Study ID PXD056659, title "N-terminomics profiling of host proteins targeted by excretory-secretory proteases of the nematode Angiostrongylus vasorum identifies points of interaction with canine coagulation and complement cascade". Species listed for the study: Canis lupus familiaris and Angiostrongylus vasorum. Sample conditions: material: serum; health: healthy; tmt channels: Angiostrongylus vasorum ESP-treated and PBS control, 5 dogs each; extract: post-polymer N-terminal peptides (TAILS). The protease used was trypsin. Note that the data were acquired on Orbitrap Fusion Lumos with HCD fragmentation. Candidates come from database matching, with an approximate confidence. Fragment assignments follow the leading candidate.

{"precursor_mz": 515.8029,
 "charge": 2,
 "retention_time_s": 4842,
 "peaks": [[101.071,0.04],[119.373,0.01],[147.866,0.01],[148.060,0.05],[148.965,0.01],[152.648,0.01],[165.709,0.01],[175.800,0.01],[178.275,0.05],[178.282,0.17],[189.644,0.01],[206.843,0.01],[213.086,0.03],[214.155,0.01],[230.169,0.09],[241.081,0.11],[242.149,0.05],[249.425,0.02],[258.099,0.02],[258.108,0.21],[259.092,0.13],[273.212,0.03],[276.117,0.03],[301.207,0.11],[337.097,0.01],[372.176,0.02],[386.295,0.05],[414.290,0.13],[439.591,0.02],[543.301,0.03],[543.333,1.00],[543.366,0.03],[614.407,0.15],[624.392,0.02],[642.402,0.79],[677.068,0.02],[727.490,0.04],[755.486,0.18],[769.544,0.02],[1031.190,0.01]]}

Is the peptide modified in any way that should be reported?
Yes. Mods: a TMT 6/10/11-plex tag on the N-terminus.

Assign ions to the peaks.
543.333: b3+, 642.402: b4+, 258.108: y2-H2O+, 755.486: b5+, 614.407: a4+, 259.092: y2-NH3+, 414.290: b2+, 301.207: b1+, 230.169: cleaved tag, 148.060: y1+, 242.149: int. LQ, 386.295: a2+, 101.071: imm. Q, 727.490: a5+, 276.117: y2+, 273.212: a1+, 372.176: y3-NH3+, 624.392: b4-H2O+, 214.155: int. LQ-CO

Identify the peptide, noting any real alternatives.
1. [TMT6plex]-ALEVLQE 99%

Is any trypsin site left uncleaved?
Zero.